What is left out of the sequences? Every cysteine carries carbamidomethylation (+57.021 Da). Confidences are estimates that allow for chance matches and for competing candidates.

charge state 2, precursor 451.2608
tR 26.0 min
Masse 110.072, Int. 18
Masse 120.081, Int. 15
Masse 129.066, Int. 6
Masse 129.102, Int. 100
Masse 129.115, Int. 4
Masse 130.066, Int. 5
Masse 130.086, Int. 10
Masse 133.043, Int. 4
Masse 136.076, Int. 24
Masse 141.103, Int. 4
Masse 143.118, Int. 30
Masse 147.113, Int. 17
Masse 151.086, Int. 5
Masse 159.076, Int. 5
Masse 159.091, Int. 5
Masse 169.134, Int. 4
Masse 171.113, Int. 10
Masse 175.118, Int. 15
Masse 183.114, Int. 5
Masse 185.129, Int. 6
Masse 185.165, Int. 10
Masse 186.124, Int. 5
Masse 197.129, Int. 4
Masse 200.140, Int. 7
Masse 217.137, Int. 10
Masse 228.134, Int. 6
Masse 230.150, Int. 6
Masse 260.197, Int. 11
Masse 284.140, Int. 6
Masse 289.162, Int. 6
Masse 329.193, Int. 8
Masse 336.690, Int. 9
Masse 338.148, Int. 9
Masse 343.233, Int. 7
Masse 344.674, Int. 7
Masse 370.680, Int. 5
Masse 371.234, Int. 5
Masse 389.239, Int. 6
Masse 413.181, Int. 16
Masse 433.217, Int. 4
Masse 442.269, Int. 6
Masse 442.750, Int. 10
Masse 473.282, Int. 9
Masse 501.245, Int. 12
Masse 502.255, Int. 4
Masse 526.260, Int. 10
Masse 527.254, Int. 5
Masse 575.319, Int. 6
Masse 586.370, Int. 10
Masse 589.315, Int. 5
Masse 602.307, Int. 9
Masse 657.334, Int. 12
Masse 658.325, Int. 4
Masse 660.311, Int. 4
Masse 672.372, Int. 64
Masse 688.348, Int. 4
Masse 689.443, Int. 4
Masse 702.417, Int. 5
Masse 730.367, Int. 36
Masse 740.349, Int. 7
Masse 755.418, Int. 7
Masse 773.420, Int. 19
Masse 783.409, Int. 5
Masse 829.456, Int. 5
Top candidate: KTPWELK (99%)
PTMs: none; Calculated mass: 900.5069 Da; Mass error: +0.2 ppm; Matched intensity: 40%; Backbone bonds with an ion: 6 of 6; Peptide ends: one end was not made by the enzyme; Stretches of unproven order: none
Peaks accounted for: 147.113 -> y(1) | 260.197 -> y(2) | 389.239 -> y(3) | 575.319 -> y(4) | 672.372 -> y(5) | 336.690 -> y(5)^2 | 773.420 -> y(6) | 230.150 -> b(2) | 129.102 -> y(1)-H2O | 130.086 -> y(1)-NH3 | 442.750 -> p-NH3^2 | 413.181 -> int(PWE) | 159.091 -> imm. W

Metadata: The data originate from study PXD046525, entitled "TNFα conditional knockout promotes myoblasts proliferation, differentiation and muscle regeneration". Origin (species): Mus musculus. Sample conditions: material: primary myoblasts; genotype: floxed control (Tnf flox); time: 2 days differentiation; extract: cytoplasmic protein fraction. The proteins underwent trypsin digestion. Acquisition details: instrument Orbitrap Exploris 480, fragmentation HCD.